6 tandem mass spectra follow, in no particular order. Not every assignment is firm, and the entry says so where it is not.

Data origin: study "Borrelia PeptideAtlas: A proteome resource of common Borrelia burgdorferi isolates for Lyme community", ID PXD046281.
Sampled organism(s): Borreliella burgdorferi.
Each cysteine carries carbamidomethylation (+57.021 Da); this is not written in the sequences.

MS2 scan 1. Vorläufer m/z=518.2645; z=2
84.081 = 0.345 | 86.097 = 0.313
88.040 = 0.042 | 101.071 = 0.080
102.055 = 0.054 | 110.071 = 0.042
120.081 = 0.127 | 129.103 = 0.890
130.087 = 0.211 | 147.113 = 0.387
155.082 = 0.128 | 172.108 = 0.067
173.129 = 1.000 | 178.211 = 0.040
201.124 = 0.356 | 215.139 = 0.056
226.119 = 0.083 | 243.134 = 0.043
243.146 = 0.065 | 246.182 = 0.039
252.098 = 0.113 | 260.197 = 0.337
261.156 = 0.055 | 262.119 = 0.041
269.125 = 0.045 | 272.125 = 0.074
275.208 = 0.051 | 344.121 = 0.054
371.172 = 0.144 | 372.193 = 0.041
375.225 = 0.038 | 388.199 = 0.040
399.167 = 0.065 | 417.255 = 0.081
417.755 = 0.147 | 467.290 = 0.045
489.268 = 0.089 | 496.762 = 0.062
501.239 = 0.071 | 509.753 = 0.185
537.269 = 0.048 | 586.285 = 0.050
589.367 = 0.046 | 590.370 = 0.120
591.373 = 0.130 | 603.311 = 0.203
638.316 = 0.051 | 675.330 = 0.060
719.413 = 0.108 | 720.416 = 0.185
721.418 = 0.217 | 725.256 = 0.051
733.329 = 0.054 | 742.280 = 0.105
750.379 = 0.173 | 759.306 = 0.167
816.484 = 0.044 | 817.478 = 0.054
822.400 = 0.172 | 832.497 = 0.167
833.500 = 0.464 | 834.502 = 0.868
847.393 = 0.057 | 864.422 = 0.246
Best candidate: no peptide assigned

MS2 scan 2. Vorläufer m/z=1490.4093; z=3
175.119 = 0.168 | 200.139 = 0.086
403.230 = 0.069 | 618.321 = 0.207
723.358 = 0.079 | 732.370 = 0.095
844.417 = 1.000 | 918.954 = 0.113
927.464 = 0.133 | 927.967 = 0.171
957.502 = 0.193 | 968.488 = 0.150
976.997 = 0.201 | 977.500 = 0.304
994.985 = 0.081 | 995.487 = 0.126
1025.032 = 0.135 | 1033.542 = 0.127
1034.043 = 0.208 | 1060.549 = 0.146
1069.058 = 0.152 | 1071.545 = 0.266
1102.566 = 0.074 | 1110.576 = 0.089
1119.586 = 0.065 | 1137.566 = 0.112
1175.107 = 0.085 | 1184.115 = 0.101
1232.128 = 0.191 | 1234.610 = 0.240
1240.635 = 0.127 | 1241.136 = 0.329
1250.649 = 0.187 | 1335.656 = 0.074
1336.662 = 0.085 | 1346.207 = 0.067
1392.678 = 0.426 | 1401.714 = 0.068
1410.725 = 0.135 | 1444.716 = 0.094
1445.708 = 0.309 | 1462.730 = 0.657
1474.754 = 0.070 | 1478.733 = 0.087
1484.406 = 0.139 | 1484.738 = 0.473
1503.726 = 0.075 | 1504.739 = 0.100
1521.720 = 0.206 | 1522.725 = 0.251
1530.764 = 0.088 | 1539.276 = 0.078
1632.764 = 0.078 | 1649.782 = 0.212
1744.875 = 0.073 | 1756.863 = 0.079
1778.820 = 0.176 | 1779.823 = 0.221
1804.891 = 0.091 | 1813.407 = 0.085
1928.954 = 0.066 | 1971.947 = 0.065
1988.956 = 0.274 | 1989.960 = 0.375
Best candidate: QVTLGDETHRLPDPFFVLATQN(+0.98)PIEQEGTYNLPESQLDR
Probability correct: 0.90
Lower-ranked matches: QVTLGDETHRLPDPFFVLATQ(+0.98)NPIEQEGTYNLPESQLDR (confidence 0.10)
Formula: C197H302N52O67
Mass error: +5.3 ppm
Explained intensity: 84%
Order taken from the database: Q1-H9, P12-D13, P14-F16, Q21-N22, P23-I24, P33-E34, S35-Q36, L37-D38
Matched peaks (first sequence):
175.119 = 0.168 [y1] | 200.139 = 0.086 [a2]
403.230 = 0.069 [y3] | 618.321 = 0.207 [y5]
723.358 = 0.079 [b13-NH3²⁺] | 732.370 = 0.095 [none]
844.417 = 1.000 [none] | 918.954 = 0.113 [b16-NH3²⁺]
927.464 = 0.133 [b16²⁺] | 927.967 = 0.171 [b16²⁺ 13C]
957.502 = 0.193 [y8] | 968.488 = 0.150 [b17-NH3²⁺]
976.997 = 0.201 [b17²⁺] | 977.500 = 0.304 [b17²⁺ 13C]
994.985 = 0.081 [y17²⁺] | 995.487 = 0.126 [y17²⁺ 13C]
1025.032 = 0.135 [b18-NH3²⁺] | 1033.542 = 0.127 [b18²⁺]
1034.043 = 0.208 [b18²⁺ 13C] | 1060.549 = 0.146 [b19-NH3²⁺]
1069.058 = 0.152 [b19²⁺] | 1071.545 = 0.266 [y9]
1102.566 = 0.074 [none] | 1110.576 = 0.089 [b20-H2O²⁺]
1119.586 = 0.065 [b20²⁺] | 1137.566 = 0.112 [b10]
1175.107 = 0.085 [b21-NH3²⁺] | 1184.115 = 0.101 [none]
1232.128 = 0.191 [b22-H2O²⁺] | 1234.610 = 0.240 [y10]
1240.635 = 0.127 [none] | 1241.136 = 0.329 [b22²⁺]
1250.649 = 0.187 [b11] | 1335.656 = 0.074 [y11]
1336.662 = 0.085 [y11 13C] | 1346.207 = 0.067 [b24²⁺]
1392.678 = 0.426 [y12] | 1401.714 = 0.068 [b25-H2O²⁺]
1410.725 = 0.135 [b25²⁺] | 1444.716 = 0.094 [b13-H2O]
1445.708 = 0.309 [b13-NH3] | 1462.730 = 0.657 [b13]
1474.754 = 0.070 [b26²⁺] | 1478.733 = 0.087 [none]
1484.406 = 0.139 [parent-H2O³⁺] | 1484.738 = 0.473 [parent-NH3³⁺]
1503.726 = 0.075 [none] | 1504.739 = 0.100 [none]
1521.720 = 0.206 [y13] | 1522.725 = 0.251 [y13 13C]
1530.764 = 0.088 [b27-NH3²⁺] | 1539.276 = 0.078 [b27²⁺]
1632.764 = 0.078 [y14-NH3] | 1649.782 = 0.212 [y14]
1744.875 = 0.073 [y30²⁺] | 1756.863 = 0.079 [b31²⁺]
1778.820 = 0.176 [y15] | 1779.823 = 0.221 [y15 13C]
1804.891 = 0.091 [b32-NH3²⁺] | 1813.407 = 0.085 [b32²⁺]
1928.954 = 0.066 [none] | 1971.947 = 0.065 [y17-NH3]
1988.956 = 0.274 [y17] | 1989.960 = 0.375 [y17 13C]

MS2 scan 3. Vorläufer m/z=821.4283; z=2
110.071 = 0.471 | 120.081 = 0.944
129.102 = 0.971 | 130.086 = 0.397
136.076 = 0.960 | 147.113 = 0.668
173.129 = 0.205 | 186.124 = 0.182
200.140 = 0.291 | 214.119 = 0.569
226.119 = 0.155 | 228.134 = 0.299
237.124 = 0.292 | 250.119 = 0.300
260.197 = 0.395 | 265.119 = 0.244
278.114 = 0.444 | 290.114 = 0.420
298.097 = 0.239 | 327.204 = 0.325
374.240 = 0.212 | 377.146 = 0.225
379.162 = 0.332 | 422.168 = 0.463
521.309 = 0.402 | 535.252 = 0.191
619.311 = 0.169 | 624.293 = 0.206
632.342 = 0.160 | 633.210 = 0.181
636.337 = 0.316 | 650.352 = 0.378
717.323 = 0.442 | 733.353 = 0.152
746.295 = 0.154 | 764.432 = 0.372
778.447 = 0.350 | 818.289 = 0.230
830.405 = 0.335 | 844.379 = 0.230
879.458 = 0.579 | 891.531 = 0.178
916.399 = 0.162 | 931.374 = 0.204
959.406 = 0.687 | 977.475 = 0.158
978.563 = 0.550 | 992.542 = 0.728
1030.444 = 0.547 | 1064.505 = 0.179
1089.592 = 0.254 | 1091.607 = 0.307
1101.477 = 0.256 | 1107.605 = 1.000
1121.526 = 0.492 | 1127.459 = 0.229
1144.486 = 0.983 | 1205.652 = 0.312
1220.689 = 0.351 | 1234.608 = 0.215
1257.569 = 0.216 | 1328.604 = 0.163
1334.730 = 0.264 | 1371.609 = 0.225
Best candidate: (+42.01)-TYN(+0.98)IESIKNEFLK
Probability correct: 0.60
Lower-ranked matches: (+42.01)-TYNIESIKNEFLK selected as M+1 (confidence 0.30)
Matched peaks (first sequence):
110.071 = 0.471 [none] | 120.081 = 0.944 [imm(F)]
129.102 = 0.971 [y1-H2O] | 130.086 = 0.397 [y1-NH3]
136.076 = 0.960 [imm(Y)] | 147.113 = 0.668 [y1]
173.129 = 0.205 [none] | 186.124 = 0.182 [none]
200.140 = 0.291 [none] | 214.119 = 0.569 [none]
226.119 = 0.155 [none] | 228.134 = 0.299 [none]
237.124 = 0.292 [none] | 250.119 = 0.300 [none]
260.197 = 0.395 [y2] | 265.119 = 0.244 [none]
278.114 = 0.444 [none] | 290.114 = 0.420 [none]
298.097 = 0.239 [none] | 327.204 = 0.325 [none]
374.240 = 0.212 [none] | 377.146 = 0.225 [none]
379.162 = 0.332 [none] | 422.168 = 0.463 [none]
521.309 = 0.402 [none] | 535.252 = 0.191 [none]
619.311 = 0.169 [none] | 624.293 = 0.206 [none]
632.342 = 0.160 [y5-H2O] | 633.210 = 0.181 [none]
636.337 = 0.316 [none] | 650.352 = 0.378 [y5]
717.323 = 0.442 [none] | 733.353 = 0.152 [none]
746.295 = 0.154 [none] | 764.432 = 0.372 [none]
778.447 = 0.350 [y6] | 818.289 = 0.230 [none]
830.405 = 0.335 [none] | 844.379 = 0.230 [none]
879.458 = 0.579 [none] | 891.531 = 0.178 [y7]
916.399 = 0.162 [none] | 931.374 = 0.204 [none]
959.406 = 0.687 [none] | 977.475 = 0.158 [none]
978.563 = 0.550 [y8] | 992.542 = 0.728 [none]
1030.444 = 0.547 [none] | 1064.505 = 0.179 [none]
1089.592 = 0.254 [y9-H2O] | 1091.607 = 0.307 [none]
1101.477 = 0.256 [none] | 1107.605 = 1.000 [y9]
1121.526 = 0.492 [none] | 1127.459 = 0.229 [none]
1144.486 = 0.983 [none] | 1205.652 = 0.312 [none]
1220.689 = 0.351 [y10] | 1234.608 = 0.215 [none]
1257.569 = 0.216 [none] | 1328.604 = 0.163 [none]
1334.730 = 0.264 [none] | 1371.609 = 0.225 [none]

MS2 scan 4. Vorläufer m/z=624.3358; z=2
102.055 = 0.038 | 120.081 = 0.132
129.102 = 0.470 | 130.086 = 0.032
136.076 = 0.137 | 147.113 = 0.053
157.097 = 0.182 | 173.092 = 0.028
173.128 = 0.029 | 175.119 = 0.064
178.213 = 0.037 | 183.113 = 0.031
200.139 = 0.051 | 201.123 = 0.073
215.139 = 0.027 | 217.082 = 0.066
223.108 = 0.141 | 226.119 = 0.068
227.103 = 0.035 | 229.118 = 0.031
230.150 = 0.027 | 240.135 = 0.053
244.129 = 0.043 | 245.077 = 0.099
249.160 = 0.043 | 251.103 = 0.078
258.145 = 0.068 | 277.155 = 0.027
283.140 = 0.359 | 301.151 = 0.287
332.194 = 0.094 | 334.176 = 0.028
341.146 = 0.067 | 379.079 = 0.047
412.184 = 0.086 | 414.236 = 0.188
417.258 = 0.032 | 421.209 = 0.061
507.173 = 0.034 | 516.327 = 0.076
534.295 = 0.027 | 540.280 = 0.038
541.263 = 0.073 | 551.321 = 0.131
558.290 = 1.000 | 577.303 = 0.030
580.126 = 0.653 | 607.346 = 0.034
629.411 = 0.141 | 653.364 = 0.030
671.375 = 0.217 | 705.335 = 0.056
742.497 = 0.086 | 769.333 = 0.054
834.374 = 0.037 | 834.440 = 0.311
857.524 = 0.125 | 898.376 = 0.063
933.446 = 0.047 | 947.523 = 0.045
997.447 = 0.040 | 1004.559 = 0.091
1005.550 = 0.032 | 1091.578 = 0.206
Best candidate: (+42.01)-ISGLYIPENAK selected as M+1
Probability correct: 0.90
Lower-ranked matches: none found
Formula: C57H91N13O18
Explained intensity: 46%
Order taken from the database: S2-G3, P7-E8, N9-A10
Matched peaks:
102.055 = 0.038 [imm(E)] | 120.081 = 0.132 [none]
129.102 = 0.470 [y1-H2O] | 130.086 = 0.032 [y1-NH3]
136.076 = 0.137 [imm(Y)] | 147.113 = 0.053 [y1]
157.097 = 0.182 [none] | 173.092 = 0.028 [none]
173.128 = 0.029 [none] | 175.119 = 0.064 [none]
178.213 = 0.037 [none] | 183.113 = 0.031 [none]
200.139 = 0.051 [y2-H2O] | 201.123 = 0.073 [y2-NH3]
215.139 = 0.027 [a2] | 217.082 = 0.066 [none]
223.108 = 0.141 [none] | 226.119 = 0.068 [none]
227.103 = 0.035 [none] | 229.118 = 0.031 [none]
230.150 = 0.027 [none] | 240.135 = 0.053 [internal-SGL-H2O]
244.129 = 0.043 [none] | 245.077 = 0.099 [none]
249.160 = 0.043 [none] | 251.103 = 0.078 [none]
258.145 = 0.068 [internal-SGL] | 277.155 = 0.027 [none]
283.140 = 0.359 [none] | 301.151 = 0.287 [none]
332.194 = 0.094 [y3] | 334.176 = 0.028 [internal-GLY]
341.146 = 0.067 [internal-PEN] | 379.079 = 0.047 [none]
412.184 = 0.086 [internal-PENA] | 414.236 = 0.188 [none]
417.258 = 0.032 [none] | 421.209 = 0.061 [internal-SGLY]
507.173 = 0.034 [none] | 516.327 = 0.076 [none]
534.295 = 0.027 [none] | 540.280 = 0.038 [y5-H2O]
541.263 = 0.073 [y5-NH3] | 551.321 = 0.131 [none]
558.290 = 1.000 [y5] | 577.303 = 0.030 [none]
580.126 = 0.653 [none] | 607.346 = 0.034 [none]
629.411 = 0.141 [none] | 653.364 = 0.030 [y6-H2O]
671.375 = 0.217 [y6] | 705.335 = 0.056 [none]
742.497 = 0.086 [none] | 769.333 = 0.054 [none]
834.374 = 0.037 [none] | 834.440 = 0.311 [y7]
857.524 = 0.125 [none] | 898.376 = 0.063 [none]
933.446 = 0.047 [none] | 947.523 = 0.045 [y8]
997.447 = 0.040 [none] | 1004.559 = 0.091 [none]
1005.550 = 0.032 [none] | 1091.578 = 0.206 [y10]

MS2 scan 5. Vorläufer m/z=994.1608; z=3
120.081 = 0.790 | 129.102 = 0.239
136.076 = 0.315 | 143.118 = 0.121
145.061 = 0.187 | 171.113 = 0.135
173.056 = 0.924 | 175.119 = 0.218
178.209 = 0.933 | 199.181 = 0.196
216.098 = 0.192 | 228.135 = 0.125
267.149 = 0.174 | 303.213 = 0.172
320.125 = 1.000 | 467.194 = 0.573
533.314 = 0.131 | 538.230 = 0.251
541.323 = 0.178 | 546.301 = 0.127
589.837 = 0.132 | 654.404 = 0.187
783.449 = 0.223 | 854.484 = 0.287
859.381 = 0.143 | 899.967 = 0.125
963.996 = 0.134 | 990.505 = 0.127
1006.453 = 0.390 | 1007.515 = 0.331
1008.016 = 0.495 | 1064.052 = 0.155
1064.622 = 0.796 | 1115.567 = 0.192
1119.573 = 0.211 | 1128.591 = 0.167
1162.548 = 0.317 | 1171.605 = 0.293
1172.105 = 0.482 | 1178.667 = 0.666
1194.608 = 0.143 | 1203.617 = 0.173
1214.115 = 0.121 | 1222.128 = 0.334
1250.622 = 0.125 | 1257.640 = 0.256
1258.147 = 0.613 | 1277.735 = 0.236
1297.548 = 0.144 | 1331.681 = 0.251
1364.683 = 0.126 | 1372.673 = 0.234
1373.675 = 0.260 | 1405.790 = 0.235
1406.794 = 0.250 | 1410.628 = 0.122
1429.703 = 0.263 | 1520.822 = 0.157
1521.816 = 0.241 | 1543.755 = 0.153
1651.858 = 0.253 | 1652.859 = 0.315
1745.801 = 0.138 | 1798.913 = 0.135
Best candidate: (+42.01)-EFFATSQLSQFMDQVNPLAELTHKR selected as M+1
Probability correct: 0.95
Lower-ranked matches: none found
Formula: C133H203N35O41S
Explained intensity: 49%
Order taken from the database: E1-F3, S6-Q7, P17-L18, T22-H23
Matched peaks:
120.081 = 0.790 [imm(F)] | 129.102 = 0.239 [none]
136.076 = 0.315 [none] | 143.118 = 0.121 [none]
145.061 = 0.187 [none] | 171.113 = 0.135 [none]
173.056 = 0.924 [none] | 175.119 = 0.218 [y1]
178.209 = 0.933 [none] | 199.181 = 0.196 [none]
216.098 = 0.192 [none] | 228.135 = 0.125 [none]
267.149 = 0.174 [none] | 303.213 = 0.172 [y2]
320.125 = 1.000 [none] | 467.194 = 0.573 [none]
533.314 = 0.131 [none] | 538.230 = 0.251 [none]
541.323 = 0.178 [y4] | 546.301 = 0.127 [none]
589.837 = 0.132 [y10²⁺] | 654.404 = 0.187 [y5]
783.449 = 0.223 [y6] | 854.484 = 0.287 [y7]
859.381 = 0.143 [none] | 899.967 = 0.125 [y15²⁺]
963.996 = 0.134 [y16²⁺] | 990.505 = 0.127 [none]
1006.453 = 0.390 [none] | 1007.515 = 0.331 [y17²⁺]
1008.016 = 0.495 [y17²⁺ 13C] | 1064.052 = 0.155 [y18²⁺]
1064.622 = 0.796 [y9] | 1115.567 = 0.192 [none]
1119.573 = 0.211 [y19-NH3²⁺] | 1128.591 = 0.167 [none]
1162.548 = 0.317 [none] | 1171.605 = 0.293 [y20²⁺]
1172.105 = 0.482 [y20²⁺ 13C] | 1178.667 = 0.666 [y10]
1194.608 = 0.143 [none] | 1203.617 = 0.173 [none]
1214.115 = 0.121 [none] | 1222.128 = 0.334 [y21²⁺]
1250.622 = 0.125 [none] | 1257.640 = 0.256 [y22²⁺]
1258.147 = 0.613 [y22²⁺ 13C] | 1277.735 = 0.236 [y11]
1297.548 = 0.144 [none] | 1331.681 = 0.251 [none]
1364.683 = 0.126 [none] | 1372.673 = 0.234 [none]
1373.675 = 0.260 [none] | 1405.790 = 0.235 [y12]
1406.794 = 0.250 [y12 13C] | 1410.628 = 0.122 [none]
1429.703 = 0.263 [none] | 1520.822 = 0.157 [y13]
1521.816 = 0.241 [y13 13C] | 1543.755 = 0.153 [none]
1651.858 = 0.253 [y14] | 1652.859 = 0.315 [y14 13C]
1745.801 = 0.138 [none] | 1798.913 = 0.135 [y15]

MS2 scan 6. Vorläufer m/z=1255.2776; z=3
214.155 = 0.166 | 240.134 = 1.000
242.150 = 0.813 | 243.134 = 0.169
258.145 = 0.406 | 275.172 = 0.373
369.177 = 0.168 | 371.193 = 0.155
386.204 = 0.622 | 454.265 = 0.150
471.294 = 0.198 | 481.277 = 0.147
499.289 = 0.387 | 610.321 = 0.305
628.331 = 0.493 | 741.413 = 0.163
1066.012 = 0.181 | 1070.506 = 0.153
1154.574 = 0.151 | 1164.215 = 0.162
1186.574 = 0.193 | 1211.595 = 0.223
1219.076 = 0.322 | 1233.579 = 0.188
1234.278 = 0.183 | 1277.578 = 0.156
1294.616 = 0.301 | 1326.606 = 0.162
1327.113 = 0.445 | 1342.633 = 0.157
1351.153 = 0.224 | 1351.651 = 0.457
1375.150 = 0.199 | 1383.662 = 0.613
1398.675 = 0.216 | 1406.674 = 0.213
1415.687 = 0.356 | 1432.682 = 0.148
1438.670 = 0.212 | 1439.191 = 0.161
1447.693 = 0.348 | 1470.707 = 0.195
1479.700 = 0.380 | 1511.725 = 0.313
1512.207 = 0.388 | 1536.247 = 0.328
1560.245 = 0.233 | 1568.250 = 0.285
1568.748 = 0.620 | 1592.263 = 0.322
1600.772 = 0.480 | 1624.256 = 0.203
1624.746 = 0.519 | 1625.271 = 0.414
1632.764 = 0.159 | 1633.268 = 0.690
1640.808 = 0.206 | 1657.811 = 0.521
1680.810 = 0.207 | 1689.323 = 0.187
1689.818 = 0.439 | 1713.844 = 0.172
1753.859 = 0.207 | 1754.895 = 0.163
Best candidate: no peptide assigned